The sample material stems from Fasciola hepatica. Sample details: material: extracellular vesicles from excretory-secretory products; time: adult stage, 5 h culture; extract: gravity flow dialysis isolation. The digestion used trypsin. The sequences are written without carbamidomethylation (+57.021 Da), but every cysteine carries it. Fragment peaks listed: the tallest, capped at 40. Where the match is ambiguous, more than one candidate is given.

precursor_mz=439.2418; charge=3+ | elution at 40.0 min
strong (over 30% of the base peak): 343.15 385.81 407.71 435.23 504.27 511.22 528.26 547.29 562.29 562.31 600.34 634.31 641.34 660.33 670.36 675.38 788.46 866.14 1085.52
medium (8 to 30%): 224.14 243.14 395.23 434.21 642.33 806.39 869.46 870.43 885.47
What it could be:
1. DKFHLLDGSRK: 0.90
Error: -0.7 ppm | Matched intensity: 42% | Cleavages seen: 4 of 10 | Protein match: Serine protease inhibitor 2 (Srp2, A0A7G3T1A9) | Protein positions: 188-198 | Species: Fasciola hepatica | Observed mass: 1314.704 Da
Assigned peaks:
224.14	y4++
435.23	b7++
511.22	b4-NH3
528.26	b4
562.29	y5
641.34	b5
675.38	y6
788.46	y7
869.46	b7